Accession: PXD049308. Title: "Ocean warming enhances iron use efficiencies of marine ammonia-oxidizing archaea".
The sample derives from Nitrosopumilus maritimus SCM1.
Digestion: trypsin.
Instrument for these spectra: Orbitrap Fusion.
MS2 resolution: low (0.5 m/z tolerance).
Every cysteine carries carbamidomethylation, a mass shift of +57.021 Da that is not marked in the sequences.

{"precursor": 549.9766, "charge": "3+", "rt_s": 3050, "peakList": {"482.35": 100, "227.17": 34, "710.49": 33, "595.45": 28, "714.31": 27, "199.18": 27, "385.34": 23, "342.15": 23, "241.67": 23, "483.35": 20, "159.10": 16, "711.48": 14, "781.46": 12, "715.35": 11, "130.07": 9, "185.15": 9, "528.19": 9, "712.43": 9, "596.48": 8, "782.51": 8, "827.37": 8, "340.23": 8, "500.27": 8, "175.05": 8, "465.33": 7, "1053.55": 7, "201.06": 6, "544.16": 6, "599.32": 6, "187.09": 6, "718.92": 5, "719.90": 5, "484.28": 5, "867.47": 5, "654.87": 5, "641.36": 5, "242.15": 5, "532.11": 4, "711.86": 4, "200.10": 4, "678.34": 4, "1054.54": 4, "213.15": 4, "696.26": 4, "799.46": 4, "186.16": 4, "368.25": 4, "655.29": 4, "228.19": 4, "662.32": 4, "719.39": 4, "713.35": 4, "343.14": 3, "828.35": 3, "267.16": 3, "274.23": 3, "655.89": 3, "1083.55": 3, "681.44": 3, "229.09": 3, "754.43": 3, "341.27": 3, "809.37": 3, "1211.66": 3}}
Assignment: LLLPEDWADLPPLR (99%)
Theoretical neutral mass: 1646.9032 Da
Error: +2.9 ppm
Backbone bonds with an ion: 10 of 13
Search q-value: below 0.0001
Source protein: NADH dehydrogenase (Ubiquinone) 30 kDa subunit (Nmar_0278, A9A346)
Protein positions: 179-192
Neutral mass: 1646.908 Da
Peak labels: y1 175.05 | y3 385.34 | y4 482.35 | y4^2 241.67 | y5 595.45 | y6 710.49 | y7 781.46 | y10 1211.66 | y11^2 654.87 | b2 227.17 | b3 340.23 | b6 681.44 | b7 867.47 | b9 1053.55 | y3-NH3 368.25 | y4-NH3 465.33 | a2 199.18 | imm. W 159.10 | y4 13C 483.35 | y5 13C 596.48 | b9 13C 1054.54